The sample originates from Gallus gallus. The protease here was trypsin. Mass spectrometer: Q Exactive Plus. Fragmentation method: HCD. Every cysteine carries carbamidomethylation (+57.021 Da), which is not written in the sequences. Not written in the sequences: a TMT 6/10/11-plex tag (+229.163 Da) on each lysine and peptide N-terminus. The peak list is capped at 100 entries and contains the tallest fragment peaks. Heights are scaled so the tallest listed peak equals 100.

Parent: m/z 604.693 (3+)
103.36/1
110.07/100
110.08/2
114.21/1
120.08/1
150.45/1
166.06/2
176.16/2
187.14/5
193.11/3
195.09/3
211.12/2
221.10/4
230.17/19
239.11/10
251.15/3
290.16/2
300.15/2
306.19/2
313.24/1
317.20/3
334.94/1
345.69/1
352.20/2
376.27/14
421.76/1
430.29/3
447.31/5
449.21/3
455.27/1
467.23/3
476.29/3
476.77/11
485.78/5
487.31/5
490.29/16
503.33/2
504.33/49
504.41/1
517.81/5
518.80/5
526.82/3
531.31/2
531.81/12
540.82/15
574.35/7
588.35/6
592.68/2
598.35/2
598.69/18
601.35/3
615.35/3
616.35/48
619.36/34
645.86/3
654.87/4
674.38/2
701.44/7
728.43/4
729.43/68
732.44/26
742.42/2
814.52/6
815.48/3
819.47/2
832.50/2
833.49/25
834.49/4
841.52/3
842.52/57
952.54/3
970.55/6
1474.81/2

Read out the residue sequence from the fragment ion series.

For precursor m/z 604.693 and charge 3+: neutral mass 1811.057 Da.

From a start of water plus a proton (19.018), the y ions read from the C-terminal end:
y1 376.27: +357.25 = K(+229.16)
y2 447.31: +71.04 = A
y3 504.33: +57.02 = G
y4 619.36: +115.03 = perhaps D
y5 732.44: +113.08 = L/I
y6 833.49: +101.05 = T
y7 970.55: +137.06 = H
The whole peptide (MH+) lies 841.51 above the last y ion, matching a gap, not read here

Here is the b series, read from the N-terminus and starting from a proton (1.007):
b1 317.20: +316.19 = S with the terminal +229.16
b2 430.29: +113.09 = L/I
b3 487.31: +57.02 = G
b4 616.35: +129.04 = E
b5 729.43: +113.08 = L/I
b6 842.52: +113.09 = L/I

These steps get as far as SLGELLHTL(115.03 Da)GAK, leaving the gaps open. Each L may be isoleucine.

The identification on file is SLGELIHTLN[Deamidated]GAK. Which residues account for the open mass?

N[Deamidated] weighs 115.027, for the gap of 115.03.
Whole peptide: calculated 1811.056 Da, measured 1811.057.

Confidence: 0.99
Annotation:
* 376.27 = y(1)
* 447.31 = y(2)
* 504.33 = y(3)
* 619.36 = y(4)
* 732.44 = y(5)
* 833.49 = y(6)
* 970.55 = y(7)
* 485.78 = y(7) 2+
* 317.20 = b(1)
* 430.29 = b(2)
* 487.31 = b(3)
* 616.35 = b(4)
* 729.43 = b(5)
* 842.52 = b(6)
* 490.29 = b(7) 2+
* 540.82 = b(8) 2+
* 654.87 = b(10) 2+
* 601.35 = y(4)-H2O
* 815.48 = y(6)-H2O
* 952.54 = y(7)-H2O
* 476.77 = y(7)-H2O 2+
* 531.81 = b(8)-H2O 2+
* 588.35 = b(9)-H2O 2+
* 645.86 = b(10)-H2O 2+
* 674.38 = b(11)-H2O 2+
* 701.44 = a(5)
* 814.52 = a(6)
* 598.69 = prec-H2O 3+
* 211.12 = int(HT-CO)
* 221.10 = int(HT-H2O)
* 239.11 = int(HT)
* 251.15 = int(IH)
* 300.15 = int(LGE)
* 352.20 = int(IHT)
* 467.23 = int(HTLN[Deamidated])
* 110.07 = H immonium
* 230.17 = whole tag